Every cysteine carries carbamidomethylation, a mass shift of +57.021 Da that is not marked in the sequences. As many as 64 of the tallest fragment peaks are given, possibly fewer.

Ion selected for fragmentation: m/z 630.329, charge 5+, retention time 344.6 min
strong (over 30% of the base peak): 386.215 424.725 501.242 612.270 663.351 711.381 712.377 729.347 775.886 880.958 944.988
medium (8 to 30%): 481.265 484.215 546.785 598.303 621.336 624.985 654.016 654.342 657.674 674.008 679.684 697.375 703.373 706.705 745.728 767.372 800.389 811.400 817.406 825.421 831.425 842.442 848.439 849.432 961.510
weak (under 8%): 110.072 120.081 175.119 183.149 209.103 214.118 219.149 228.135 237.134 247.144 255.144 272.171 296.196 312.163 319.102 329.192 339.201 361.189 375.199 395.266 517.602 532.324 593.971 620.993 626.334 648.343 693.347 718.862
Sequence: HAFEIIHLMTDKNPIQVFVNAVEN(deam)GGPR (firm)
PTMs: deamidation on N24
Chemical formula: C141H219N39O41S
Matched intensity: 70%
Cleavages seen: 19 of 27
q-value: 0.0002
Source protein: 40S ribosomal protein S5, putative (BN1205_102420, B9PPE8)
Order taken from the database: H1-A2, F3-I5, T10-K12, P14-I15, V19-N20, V22-E23
Ion assignments: [(110.072, "imm H"), (120.081, "imm F"), (175.119, "y1"), (209.103, "b2"), (214.118, "internal-VN"), (219.149, "internal-VF-CO"), (228.135, "internal-QV"), (247.144, "internal-VF"), (255.144, "y2-NH3"), (272.171, "y2"), (312.163, "y3-NH3"), (329.192, "y3"), (339.201, "internal-PIQ"), (361.189, "internal-FVN"), (375.199, "internal-QVF"), (386.215, "y4"), (424.725, "b7(2+)"), (481.265, "b8(2+)"), (484.215, "y5-NH3"), (501.242, "y5"), (517.602, "b13(3+)"), (546.785, "b9(2+)"), (598.303, "b5"), (612.270, "y6-H2O"), (663.351, "b17(3+)"), (711.381, "b6"), (712.377, "b18(3+)"), (718.862, "b12(2+)"), (729.347, "y7"), (767.372, "b13-NH3(2+)"), (775.886, "b13(2+)"), (800.389, "y8"), (848.439, "b7"), (880.958, "b15(2+)"), (944.988, "b16(2+)")]

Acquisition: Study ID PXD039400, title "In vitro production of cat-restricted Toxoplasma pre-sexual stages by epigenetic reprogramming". Species in the dataset: Homo sapiens and Toxoplasma gondii RH. Proteins were cut into peptides with trypsin. The mass spectrometer was Q Exactive HF.